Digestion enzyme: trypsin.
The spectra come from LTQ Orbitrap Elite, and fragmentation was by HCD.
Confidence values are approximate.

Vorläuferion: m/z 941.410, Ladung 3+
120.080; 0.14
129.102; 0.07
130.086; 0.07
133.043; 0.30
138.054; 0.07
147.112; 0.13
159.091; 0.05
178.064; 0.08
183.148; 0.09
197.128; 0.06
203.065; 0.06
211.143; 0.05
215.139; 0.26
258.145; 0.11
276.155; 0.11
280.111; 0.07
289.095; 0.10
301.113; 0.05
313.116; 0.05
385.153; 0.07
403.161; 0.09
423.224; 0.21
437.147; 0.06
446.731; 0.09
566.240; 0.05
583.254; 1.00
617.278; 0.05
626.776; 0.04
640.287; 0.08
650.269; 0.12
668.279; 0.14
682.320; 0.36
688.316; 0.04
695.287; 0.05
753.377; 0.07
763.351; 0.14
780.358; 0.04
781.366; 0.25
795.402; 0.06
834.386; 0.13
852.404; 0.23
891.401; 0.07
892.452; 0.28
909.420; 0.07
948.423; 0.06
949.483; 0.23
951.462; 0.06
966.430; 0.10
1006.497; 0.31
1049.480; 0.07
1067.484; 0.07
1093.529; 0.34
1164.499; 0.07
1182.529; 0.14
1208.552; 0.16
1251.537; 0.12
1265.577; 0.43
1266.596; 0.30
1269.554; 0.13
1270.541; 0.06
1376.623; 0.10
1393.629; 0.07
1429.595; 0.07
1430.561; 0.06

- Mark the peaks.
  Imm-F (120.080), y1-18 (129.102), y1-17 (130.086), Imm-C(cam) (133.043), y1 (147.112), int(PL-28) (183.148), int(DS) (203.065), int(PL) (211.143), a2 (215.139), y2-18 (258.145), y2 (276.155), int(C(cam)Q) (289.095), int(QGD) (301.113), b3-18 (385.153), b3 (403.161), y3 (423.224), int(C(cam)FE) (437.147), y7^2 (446.731), y4 (583.254), a6 (640.287), b6-18 (650.269), b6 (668.279), y5 (682.320), y13-18^2 (688.316), b7-18 (763.351), b7 (781.366), y6 (795.402), b8-18 (834.386), b8 (852.404), b9-18 (891.401), y7 (892.452), b9 (909.420), b10-18 (948.423), y8 (949.483), b10 (966.430), y9 (1006.497), b11-18 (1049.480), b11 (1067.484), y10 (1093.529), b12-18 (1164.499), b12 (1182.529), y11 (1208.552), b13-18 (1251.537), y12 (1265.577), b13 (1269.554), y13-17 (1376.623), y13 (1393.629), b14 (1429.595)

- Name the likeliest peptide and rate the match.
  ELC(cam)AGHLAGGTDSC(cam)QGDSGGPLVC(cam)FEK (99%)

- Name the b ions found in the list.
  b3, b6, b7, b8, b9, b10, b11, b12, b13 and b14.

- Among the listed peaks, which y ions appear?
  y1, y2, y3, y4, y5, y6, y7, y8, y9, y10, y11, y12 and y13.

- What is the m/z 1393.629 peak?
  m/z 1393.629 = y13; the last 13 residues (QGDSGGPLVCFEK), charge 1+.